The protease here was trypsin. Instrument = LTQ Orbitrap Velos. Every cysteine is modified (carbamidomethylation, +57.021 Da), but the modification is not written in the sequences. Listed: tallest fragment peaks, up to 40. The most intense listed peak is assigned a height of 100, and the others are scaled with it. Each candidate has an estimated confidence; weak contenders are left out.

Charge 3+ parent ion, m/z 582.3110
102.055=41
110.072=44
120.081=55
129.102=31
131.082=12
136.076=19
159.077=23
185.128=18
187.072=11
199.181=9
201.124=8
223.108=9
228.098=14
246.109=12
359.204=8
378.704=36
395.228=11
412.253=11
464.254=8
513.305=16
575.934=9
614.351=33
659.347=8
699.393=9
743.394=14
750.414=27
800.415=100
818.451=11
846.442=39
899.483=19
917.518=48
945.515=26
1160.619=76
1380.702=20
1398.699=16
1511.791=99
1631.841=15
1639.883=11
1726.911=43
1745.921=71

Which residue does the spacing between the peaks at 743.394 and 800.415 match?
Difference 57.021, in line with glycine (G) (residue mass 57.021).

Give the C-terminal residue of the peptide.
Arginine [R].

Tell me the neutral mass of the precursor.
The value is 1743.911 Da, the product of (m/z − 1.00728) and 3.

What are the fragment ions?
185.128 y(1); 412.253 y(3); 513.305 y(4); 614.351 y(5); 743.394 y(6); 800.415 y(7); 899.483 y(8); 395.228 b(3); 359.204 b(6)²⁺; 846.442 b(7); 945.515 b(8); 699.393 b(6)-H2O; 464.254 b(8)-H2O²⁺; 818.451 a(7); 917.518 a(8); 102.055 immonium E

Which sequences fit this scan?
#1 R(+10.01)IDK(+8.01)GEEVGETTVQR(+10.01) [99%]